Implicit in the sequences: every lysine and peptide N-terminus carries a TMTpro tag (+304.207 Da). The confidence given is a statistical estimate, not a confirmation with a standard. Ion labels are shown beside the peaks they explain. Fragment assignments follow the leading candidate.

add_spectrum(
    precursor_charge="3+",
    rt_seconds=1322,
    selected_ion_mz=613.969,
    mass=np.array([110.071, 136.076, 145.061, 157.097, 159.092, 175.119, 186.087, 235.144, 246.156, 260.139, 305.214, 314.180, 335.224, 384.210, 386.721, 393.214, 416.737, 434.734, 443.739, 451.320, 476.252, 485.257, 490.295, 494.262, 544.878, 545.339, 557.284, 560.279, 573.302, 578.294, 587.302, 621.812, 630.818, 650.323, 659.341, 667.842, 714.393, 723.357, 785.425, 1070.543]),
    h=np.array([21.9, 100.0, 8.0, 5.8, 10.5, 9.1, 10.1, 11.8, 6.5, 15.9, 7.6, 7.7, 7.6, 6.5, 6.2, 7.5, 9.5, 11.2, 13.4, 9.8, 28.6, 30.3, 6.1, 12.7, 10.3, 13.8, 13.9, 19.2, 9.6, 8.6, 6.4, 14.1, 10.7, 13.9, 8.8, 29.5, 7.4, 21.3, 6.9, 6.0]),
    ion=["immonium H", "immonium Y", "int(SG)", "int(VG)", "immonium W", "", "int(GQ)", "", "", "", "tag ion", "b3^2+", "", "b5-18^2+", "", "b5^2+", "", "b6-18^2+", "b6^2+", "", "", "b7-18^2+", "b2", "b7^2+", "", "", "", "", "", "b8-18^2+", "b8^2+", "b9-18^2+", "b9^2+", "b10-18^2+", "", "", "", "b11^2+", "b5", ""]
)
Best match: NAHSATTWSGQYVGG (99%)
Chemical formula: C74[13C]7H119N21[15N]2O26 | Calculated monoisotopic mass: 1838.8872 Da | Explained intensity: 60% | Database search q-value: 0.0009 | From protein: Streptavidin (P22629) | Taxon: Streptomyces avidinii | Neutral mass: 1838.885 Da | Specificity: one end was not made by the enzyme | Residues whose order the peaks leave open: N1-A2, S4-A5, G10-Q11, Y12-G15

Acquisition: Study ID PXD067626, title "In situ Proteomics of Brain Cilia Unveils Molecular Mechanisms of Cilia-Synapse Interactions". The analysed material came from Mus musculus. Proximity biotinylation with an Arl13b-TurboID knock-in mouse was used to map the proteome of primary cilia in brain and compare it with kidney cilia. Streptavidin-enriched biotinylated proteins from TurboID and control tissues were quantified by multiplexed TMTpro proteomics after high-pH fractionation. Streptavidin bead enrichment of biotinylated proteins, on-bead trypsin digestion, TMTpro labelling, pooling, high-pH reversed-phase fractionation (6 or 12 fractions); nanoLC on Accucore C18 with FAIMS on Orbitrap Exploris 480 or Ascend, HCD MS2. Recorded for this sample: extract: streptavidin-enriched biotinylated proteins; fraction: fraction 4. Peptides were generated by digestion with trypsin. For these spectra the fragmentation method was HCD.